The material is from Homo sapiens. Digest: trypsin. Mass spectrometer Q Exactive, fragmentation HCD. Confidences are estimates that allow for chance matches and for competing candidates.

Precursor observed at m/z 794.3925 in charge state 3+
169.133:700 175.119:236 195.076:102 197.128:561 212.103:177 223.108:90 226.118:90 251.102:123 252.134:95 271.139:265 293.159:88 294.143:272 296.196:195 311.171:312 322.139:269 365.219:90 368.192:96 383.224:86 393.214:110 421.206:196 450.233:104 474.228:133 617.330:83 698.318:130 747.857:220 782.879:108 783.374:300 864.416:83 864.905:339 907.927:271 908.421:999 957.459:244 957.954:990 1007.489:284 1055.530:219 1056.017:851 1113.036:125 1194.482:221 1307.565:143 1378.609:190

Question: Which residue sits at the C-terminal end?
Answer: It is arginine (R).

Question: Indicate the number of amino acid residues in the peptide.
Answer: 21 residues.

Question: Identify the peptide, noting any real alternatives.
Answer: GVNPVVSYAVALSC[Carbamidomethyl]Q[Deamidated]C[Carbamidomethyl]ALC[Carbamidomethyl]RR (0.95)

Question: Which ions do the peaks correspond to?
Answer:
175.119: y1
698.318: y11++
747.857: y12++
783.374: y13++
864.905: y14++
908.421: y15++
957.954: y16++
1007.489: y17++
1056.017: y18++
1113.036: y19++
271.139: b3
368.192: b4
474.228: y3-NH3
1194.482: y9-NH3
1307.565: y10-NH3
1378.609: y11-NH3
450.233: b5-NH3
169.133: int. PV-CO
197.128: int. PV
212.103: int. NP
223.108: int. SY-CO
251.102: int. SY
296.196: int. PVV
311.171: int. VNP
322.139: int. SYA
421.206: int. VSYA
617.330: int. PVVSYA

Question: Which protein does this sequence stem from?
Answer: Choriogonadotropin subunit beta variant 1 (CGB1, A6NKQ9), residues 125 to 145; the same sequence is also encoded elsewhere (other genes: 3).